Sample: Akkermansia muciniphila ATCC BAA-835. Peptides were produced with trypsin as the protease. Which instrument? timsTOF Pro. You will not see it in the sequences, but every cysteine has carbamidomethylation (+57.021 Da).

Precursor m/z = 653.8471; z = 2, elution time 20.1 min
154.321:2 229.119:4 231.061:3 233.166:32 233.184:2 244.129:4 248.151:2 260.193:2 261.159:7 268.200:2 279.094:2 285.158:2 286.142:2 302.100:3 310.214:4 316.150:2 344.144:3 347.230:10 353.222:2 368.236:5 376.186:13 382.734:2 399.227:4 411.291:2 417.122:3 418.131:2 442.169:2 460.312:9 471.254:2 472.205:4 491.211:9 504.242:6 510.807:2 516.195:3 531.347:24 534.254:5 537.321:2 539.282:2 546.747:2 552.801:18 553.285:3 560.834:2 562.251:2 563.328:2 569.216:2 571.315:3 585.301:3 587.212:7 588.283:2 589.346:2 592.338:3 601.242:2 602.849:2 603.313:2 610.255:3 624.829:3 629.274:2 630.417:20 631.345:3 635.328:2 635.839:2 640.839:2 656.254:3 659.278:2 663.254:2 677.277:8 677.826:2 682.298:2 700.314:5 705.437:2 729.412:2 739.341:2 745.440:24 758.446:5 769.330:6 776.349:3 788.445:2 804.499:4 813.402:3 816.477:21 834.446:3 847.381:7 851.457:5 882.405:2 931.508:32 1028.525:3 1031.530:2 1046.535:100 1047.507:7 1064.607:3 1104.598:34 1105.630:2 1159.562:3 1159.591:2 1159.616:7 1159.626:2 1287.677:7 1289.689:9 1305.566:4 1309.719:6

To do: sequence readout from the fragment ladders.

The precursor, m/z 653.8471 with charge state 2+, has neutral mass 1305.680 Da.

y ladder (C-terminus first), start = water + proton (19.018):
y2 260.193: +241.175 = a gap consistent with K + L/I
y3 347.230: +87.037 = S
y4 460.312: +113.082 = L/I
y5 531.347: +71.035 = A
y6 630.417: +99.070 = V
y7 745.440: +115.023 = D
y8 816.477: +71.037 = A
y9 931.508: +115.031 = D
y10 1046.535: +115.027 = D
y11 1159.616: +113.081 = L/I
From: last y ion; to: whole peptide (MH+); difference: 147.07 = F

In the b series, reading runs from the N-terminus and begins at a proton (1.007):
b2 261.159: +260.152 = a gap consistent with F + L/I
b3 376.186: +115.027 = D
b4 491.211: +115.025 = D
b5 562.251: +71.040 = A
b6 677.277: +115.026 = D
b7 776.349: +99.072 = V
b8 847.381: +71.032 = A
b10 1047.507: +200.126 = a gap consistent with L/I + S, or T + V
Step from the final b ion to the whole peptide (MH+ - H2O): 241.17 = a gap consistent with K + L/I

These steps get as far as FLDDADVALS[gap 241.175], leaving the gaps open. L stands for leucine or isoleucine, which have the same mass.

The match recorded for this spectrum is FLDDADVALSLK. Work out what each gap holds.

- LK: calculated 241.179, observed 241.175
The whole peptide comes to 1305.682 Da, against 1305.680 measured.

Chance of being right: 99%
Fragment ions:
* 229.119 = int LD
* 231.061 = int DD
* 233.166 = a2
* 260.193 = y2
* 261.159 = b2
* 302.100 = int DDA
* 344.144 = int LDD
* 347.230 = y3
* 376.186 = b3
* 417.122 = int DDAD
* 460.312 = y4
* 491.211 = b4
* 531.347 = y5
* 534.254 = a5
* 562.251 = b5
* 571.315 = y11-H2O^2+
* 630.417 = y6
* 677.277 = b6
* 745.440 = y7
* 776.349 = b7
* 816.477 = y8
* 847.381 = b8
* 931.508 = y9
* 1028.525 = y10-H2O
* 1046.535 = y10
* 1047.507 = b10
* 1159.616 = y11